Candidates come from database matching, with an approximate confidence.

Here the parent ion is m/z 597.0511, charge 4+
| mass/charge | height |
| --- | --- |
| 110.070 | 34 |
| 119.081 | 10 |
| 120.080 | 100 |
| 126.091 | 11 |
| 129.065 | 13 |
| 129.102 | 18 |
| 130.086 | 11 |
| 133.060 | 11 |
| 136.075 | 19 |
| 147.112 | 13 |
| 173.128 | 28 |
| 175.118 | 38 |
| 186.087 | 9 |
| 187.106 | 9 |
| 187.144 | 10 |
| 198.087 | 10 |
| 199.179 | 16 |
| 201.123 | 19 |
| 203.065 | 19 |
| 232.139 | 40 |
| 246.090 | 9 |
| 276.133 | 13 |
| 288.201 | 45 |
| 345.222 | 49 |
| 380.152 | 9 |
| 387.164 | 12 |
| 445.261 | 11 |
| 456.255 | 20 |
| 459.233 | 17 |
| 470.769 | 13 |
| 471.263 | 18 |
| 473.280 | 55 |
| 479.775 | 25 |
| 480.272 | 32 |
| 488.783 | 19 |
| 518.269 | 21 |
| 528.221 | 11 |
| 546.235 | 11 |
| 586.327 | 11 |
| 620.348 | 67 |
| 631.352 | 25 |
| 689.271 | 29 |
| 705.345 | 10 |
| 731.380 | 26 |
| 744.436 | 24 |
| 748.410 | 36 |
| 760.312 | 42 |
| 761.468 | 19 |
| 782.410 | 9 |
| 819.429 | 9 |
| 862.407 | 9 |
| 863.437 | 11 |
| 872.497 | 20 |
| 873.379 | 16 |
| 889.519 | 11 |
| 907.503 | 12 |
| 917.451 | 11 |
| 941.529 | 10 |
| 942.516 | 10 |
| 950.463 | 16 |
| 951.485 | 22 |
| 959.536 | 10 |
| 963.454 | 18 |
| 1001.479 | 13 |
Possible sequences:
* QGVLHLLQSVNMDSDQFQLGR (confident, 99%)
Mods: none; Formula: C102H165N31O33S; Monoisotopic mass: 2384.1907 Da; Explained intensity: 60%; Bonds covered: 12 of 20; Order not fixed by the main ion series: Q1-G2, V3-L7, V10-D13
Peak assignments:
m/z 120.08: F immonium
m/z 620.35: y5
m/z 473.28: y4
m/z 345.22: y3
m/z 232.14: y2
m/z 175.12: y1
m/z 748.41: y6
m/z 110.07: H immonium
m/z 480.27: b9-NH3 2+
m/z 731.38: y6-NH3
m/z 631.35: b6-NH3
m/z 479.78: b9-H2O 2+
m/z 744.44: b7-NH3
m/z 518.27: b5-NH3
m/z 456.26: y4-NH3
m/z 872.50: b8-NH3
m/z 488.78: b9 2+
m/z 761.47: b7
m/z 203.07: internal-DS
m/z 950.46: y8
m/z 276.13: internal-QF
m/z 863.44: y7
m/z 445.26: b8 2+
m/z 586.33: b11-H2O 2+
m/z 917.45: y16-NH3 2+
m/z 889.52: b8
m/z 959.54: b9-NH3
m/z 187.11: internal-SV
m/z 186.09: b2
m/z 246.09: internal-NM

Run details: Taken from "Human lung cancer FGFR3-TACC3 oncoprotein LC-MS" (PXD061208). Sample origin: Homo sapiens. Sample conditions: strain: A549; material: cell lysate immunoprecipitate; extract: anti-FLAG immunoprecipitation. The protease here was trypsin. Measured on Orbitrap Exploris 480 (HCD).